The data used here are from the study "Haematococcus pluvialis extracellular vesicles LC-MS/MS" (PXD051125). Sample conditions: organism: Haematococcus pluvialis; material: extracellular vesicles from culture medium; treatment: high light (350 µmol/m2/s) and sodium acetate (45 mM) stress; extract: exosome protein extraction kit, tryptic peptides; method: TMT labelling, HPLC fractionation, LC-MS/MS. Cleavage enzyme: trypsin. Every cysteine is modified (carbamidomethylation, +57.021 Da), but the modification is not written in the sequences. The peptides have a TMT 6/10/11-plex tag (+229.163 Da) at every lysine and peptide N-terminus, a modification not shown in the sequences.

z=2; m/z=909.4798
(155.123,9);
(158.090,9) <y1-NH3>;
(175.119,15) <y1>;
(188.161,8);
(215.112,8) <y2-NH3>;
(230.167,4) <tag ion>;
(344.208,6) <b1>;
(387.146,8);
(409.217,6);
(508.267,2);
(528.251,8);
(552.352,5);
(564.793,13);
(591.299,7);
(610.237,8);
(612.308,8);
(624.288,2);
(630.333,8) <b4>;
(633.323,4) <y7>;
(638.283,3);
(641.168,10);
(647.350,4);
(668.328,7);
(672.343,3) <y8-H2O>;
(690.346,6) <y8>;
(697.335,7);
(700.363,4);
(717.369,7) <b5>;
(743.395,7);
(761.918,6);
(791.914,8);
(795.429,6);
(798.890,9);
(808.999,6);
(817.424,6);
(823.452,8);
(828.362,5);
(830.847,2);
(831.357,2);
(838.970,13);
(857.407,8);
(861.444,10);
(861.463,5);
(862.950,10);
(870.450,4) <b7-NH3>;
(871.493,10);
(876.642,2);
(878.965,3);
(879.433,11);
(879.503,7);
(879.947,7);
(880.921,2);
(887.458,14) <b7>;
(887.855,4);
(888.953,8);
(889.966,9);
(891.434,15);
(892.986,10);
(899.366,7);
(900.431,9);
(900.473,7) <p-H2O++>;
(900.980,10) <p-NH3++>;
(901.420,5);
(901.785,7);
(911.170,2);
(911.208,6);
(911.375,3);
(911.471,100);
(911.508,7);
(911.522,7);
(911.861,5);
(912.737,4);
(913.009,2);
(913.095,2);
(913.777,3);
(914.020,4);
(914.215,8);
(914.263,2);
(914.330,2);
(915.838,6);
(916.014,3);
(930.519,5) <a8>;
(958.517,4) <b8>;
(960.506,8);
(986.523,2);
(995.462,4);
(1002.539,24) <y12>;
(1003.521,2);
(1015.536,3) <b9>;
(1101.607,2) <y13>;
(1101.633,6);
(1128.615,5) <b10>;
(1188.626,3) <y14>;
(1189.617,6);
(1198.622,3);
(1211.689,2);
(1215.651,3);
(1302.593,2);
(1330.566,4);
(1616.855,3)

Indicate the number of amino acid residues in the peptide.
18 residues in total.

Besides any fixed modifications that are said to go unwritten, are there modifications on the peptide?
No.

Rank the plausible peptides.
1) NTNASVAAGLGATGTAGR - 0.99